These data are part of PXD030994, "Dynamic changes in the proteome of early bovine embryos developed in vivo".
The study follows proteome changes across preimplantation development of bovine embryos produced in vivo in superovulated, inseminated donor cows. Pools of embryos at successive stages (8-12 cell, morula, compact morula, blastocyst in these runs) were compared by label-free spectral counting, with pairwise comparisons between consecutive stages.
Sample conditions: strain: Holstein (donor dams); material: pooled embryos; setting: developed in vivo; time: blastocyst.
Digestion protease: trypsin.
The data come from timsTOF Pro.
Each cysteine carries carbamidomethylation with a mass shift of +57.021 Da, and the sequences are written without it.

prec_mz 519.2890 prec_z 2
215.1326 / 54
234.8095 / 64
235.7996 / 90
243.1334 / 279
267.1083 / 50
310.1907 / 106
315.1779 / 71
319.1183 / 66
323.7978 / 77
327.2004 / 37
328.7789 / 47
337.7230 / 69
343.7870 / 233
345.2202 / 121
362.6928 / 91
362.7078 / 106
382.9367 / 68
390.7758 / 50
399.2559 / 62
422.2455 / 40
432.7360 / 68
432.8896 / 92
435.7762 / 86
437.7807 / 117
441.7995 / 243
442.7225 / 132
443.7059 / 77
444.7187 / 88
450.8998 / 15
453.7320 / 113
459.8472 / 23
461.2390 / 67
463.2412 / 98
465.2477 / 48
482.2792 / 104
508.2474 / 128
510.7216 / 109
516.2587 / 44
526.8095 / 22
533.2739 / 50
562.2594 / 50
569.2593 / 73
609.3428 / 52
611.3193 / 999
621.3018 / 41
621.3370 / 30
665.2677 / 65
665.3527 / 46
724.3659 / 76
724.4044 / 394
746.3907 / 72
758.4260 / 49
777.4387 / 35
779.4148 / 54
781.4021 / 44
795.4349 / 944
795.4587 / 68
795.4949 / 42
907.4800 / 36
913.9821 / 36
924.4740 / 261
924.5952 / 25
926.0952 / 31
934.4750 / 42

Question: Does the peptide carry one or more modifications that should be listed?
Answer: No.

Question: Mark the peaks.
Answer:
mz,ion
345.2202,y3+ +GLR
482.2792,y4+ +H
611.3193,y5+ +E
724.4044,y6+ +I
362.7078,y6++
795.4587,y7+ +A
924.4740,y8+ +E
243.1334,b2+ +LE
465.2477,y4-NH3+
777.4387,y7-H2O+
907.4800,y8-NH3+
453.7320,y8-H2O++

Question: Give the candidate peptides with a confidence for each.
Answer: LEAIEHGLR, probability 0.99

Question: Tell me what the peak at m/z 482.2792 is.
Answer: The ion y4+ accounts for m/z 482.2792: the last 4 residues (HGLR), charge 1+.

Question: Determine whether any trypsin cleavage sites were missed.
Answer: No.

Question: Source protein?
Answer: Glutaminyl-peptide cyclotransferase (QPCT, Q28120), residues 271 to 279.